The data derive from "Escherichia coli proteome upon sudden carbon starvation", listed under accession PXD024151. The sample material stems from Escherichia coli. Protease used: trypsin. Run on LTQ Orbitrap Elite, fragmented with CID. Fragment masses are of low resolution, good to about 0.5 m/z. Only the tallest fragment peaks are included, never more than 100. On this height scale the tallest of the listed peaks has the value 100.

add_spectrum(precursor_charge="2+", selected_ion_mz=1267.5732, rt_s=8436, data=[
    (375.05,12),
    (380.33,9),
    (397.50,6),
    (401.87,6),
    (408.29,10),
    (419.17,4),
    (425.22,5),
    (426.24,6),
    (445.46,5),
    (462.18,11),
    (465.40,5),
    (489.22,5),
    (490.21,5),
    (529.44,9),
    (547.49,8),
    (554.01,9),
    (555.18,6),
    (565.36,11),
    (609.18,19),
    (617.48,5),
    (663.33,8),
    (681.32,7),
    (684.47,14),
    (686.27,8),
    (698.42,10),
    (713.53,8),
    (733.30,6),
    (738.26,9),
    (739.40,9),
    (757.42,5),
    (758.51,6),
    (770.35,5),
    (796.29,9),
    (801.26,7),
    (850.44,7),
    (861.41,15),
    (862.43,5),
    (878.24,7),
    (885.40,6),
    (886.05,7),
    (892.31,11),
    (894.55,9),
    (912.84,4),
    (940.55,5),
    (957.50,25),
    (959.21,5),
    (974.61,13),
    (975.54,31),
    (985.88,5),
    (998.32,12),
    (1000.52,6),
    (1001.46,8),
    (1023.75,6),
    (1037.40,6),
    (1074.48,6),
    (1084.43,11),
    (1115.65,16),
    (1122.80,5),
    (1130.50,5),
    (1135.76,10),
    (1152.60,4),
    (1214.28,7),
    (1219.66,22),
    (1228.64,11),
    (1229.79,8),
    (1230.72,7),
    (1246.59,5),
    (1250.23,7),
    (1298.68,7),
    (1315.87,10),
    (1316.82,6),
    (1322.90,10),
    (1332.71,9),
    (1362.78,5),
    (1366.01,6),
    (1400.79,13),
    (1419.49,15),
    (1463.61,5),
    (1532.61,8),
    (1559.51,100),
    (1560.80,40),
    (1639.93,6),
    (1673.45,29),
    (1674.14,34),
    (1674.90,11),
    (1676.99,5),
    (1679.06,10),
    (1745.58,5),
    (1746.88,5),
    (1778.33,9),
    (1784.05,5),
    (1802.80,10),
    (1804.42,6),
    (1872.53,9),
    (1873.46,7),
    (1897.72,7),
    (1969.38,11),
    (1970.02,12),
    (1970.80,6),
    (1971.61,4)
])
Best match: YSGEQPAGANPFSLDDFEFSPMK (prob. 99%)
Elemental formula: C114H160N26O38S; Calculated monoisotopic mass: 2533.1108 Da; Precursor error: +8.3 ppm; Matched intensity: 40%; Protein match: DNA translocase FtsK (ftsK, Q8X5H9); Stretches of unproven order: Y1-Q5, P6-A7, G8-A9, P11-F12, P21-K23
Fragment annotation: {"1559.51": "y13", "1674.14": "y14", "975.54": "b10", "957.50": "b10-H2O", "1219.66": "b12", "609.18": "y5", "1115.65": "y9", "861.41": "b9", "1419.49": "b14", "1970.02": "y18", "375.05": "y3", "1228.64": "y10", "462.18": "y4", "565.36": "b5", "1315.87": "y11", "738.26": "y6", "1229.79": "y10 13C", "1298.68": "y11-NH3", "1000.52": "y8", "733.30": "b7", "885.40": "y7", "1316.82": "y11 13C", "862.43": "b9 13C", "419.17": "b4-H2O"}